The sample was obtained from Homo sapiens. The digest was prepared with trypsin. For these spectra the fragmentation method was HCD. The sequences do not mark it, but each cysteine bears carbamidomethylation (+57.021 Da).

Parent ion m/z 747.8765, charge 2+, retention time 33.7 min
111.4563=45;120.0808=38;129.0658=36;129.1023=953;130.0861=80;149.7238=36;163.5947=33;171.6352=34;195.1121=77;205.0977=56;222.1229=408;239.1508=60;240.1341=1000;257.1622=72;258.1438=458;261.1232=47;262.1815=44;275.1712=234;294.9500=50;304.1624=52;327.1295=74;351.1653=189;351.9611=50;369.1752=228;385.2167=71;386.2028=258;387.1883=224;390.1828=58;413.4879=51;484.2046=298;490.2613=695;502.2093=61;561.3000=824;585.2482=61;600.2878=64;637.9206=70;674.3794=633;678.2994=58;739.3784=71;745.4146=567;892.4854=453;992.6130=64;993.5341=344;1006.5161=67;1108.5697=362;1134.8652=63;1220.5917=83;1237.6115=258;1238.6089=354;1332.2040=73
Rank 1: EKQ(deam)DTFALASQQK
Chance of being right: 99%
Monoisotopic mass: 1493.7362 Da | Error: +1.5 ppm | Explained intensity: 82% | Bonds covered: 9 of 12 | From protein: 3-ketoacyl-CoA thiolase, peroxisomal (ACAA1, P09110) | Order not shown by the fragments: E1-K2, S10-Q11, Q12-K13
Fragment matches: 275.1712 y2, 490.2613 y4, 561.3000 y5, 674.3794 y6, 745.4146 y7, 892.4854 y8, 993.5341 y9, 1108.5697 y10, 1237.6115 y11, 258.1438 b2, 387.1883 b3, 502.2093 b4, 1220.5917 b11, 129.1023 y1-H2O, 130.0861 y1-NH3, 257.1622 y2-H2O, 385.2167 y3-H2O, 386.2028 y3-NH3, 240.1341 b2-H2O, 369.1752 b3-H2O, 484.2046 b4-H2O, 585.2482 b5-H2O, 120.0808 Imm-F, 1238.6089 y11 isotope